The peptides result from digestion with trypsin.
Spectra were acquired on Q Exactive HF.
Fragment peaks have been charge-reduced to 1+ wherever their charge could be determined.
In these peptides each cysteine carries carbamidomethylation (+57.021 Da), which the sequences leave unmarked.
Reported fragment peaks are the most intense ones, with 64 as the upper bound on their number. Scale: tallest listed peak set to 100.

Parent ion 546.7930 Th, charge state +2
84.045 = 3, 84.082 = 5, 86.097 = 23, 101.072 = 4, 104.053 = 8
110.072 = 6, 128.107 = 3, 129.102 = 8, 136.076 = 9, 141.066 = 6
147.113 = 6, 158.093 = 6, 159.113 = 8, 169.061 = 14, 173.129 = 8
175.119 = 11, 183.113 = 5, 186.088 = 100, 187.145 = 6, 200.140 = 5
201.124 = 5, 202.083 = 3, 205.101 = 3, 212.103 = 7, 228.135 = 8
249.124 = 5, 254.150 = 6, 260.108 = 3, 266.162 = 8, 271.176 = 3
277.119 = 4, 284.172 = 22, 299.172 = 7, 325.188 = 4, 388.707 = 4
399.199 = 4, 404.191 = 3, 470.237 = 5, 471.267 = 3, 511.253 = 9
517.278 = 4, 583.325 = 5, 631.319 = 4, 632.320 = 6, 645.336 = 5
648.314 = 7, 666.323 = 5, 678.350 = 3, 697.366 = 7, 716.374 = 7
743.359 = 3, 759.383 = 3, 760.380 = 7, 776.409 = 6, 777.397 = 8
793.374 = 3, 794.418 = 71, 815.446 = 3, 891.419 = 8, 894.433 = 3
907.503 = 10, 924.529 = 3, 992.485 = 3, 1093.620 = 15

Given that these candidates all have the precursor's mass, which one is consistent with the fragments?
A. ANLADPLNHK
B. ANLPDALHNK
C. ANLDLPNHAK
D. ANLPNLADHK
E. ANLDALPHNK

It is D, ANLPNLADHK.

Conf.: almost certain
Interpreted peaks: 147.113 -> y1, 284.172 -> y2, 399.199 -> y3, 470.237 -> y4, 583.325 -> y5, 697.366 -> y6, 794.418 -> y7, 907.503 -> y8, 186.088 -> b2, 299.172 -> b3, 129.102 -> y1-H2O, 266.162 -> y2-H2O, 776.409 -> y7-H2O, 777.397 -> y7-NH3, 388.707 -> y7-H2O++, 169.061 -> b2-NH3, 158.093 -> a2, 271.176 -> a3, 200.140 -> int NL-CO, 212.103 -> int PN, 228.135 -> int NL, 325.188 -> int NLP, 511.253 -> int PNLAD, 648.314 -> int PNLADH, 84.082 -> imm K-NH3, 86.097 -> imm L/I, 110.072 -> imm H